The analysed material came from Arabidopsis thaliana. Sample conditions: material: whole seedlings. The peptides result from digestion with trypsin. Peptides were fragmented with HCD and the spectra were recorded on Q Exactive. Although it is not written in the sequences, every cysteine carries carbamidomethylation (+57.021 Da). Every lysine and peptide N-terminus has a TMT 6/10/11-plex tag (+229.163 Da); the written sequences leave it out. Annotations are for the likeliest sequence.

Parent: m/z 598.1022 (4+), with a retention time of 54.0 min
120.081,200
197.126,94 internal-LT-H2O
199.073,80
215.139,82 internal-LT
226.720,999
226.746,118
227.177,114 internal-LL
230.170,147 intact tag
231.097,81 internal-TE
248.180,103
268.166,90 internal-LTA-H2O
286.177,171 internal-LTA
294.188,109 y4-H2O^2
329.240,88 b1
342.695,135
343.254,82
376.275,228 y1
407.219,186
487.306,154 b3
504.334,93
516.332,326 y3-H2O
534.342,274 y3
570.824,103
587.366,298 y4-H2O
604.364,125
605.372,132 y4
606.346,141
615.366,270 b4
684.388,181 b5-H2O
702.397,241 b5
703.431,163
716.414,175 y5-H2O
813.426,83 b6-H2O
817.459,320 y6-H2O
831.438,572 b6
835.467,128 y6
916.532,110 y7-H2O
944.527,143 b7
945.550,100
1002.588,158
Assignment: VSAQSELLTALLVTEAGTK
Est. probability: 0.99
Close rivals: none
PTMs: only the fixed ones
Backbone bonds with an ion: 10 of 18
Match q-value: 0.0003